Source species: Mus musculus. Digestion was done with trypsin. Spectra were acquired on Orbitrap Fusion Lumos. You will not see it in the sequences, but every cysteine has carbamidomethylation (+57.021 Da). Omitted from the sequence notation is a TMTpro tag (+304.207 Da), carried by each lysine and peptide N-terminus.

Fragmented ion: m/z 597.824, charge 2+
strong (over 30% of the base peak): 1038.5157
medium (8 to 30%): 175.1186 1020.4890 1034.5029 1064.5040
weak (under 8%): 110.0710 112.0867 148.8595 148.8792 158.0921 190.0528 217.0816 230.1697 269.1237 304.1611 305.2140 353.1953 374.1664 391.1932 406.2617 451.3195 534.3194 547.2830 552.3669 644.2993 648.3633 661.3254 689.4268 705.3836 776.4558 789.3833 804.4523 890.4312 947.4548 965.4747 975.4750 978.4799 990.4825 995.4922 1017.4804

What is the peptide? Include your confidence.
{"TQNGVSER": "near certain, 99%"}

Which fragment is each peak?
175.12 [y1+] | 304.16 [y2+] | 391.19 [y3+] | 547.28 [y5+] | 661.33 [y6+] | 789.38 [y7+] | 406.26 [b1+] | 534.32 [b2+] | 648.36 [b3+] | 705.38 [b4+] | 804.45 [b5+] | 158.09 [y1-NH3+] | 374.17 [y3-NH3+] | 644.30 [y6-NH3+] | 776.46 [a5+] | 112.09 [immonium R-NH3] | 305.21 [tag ion]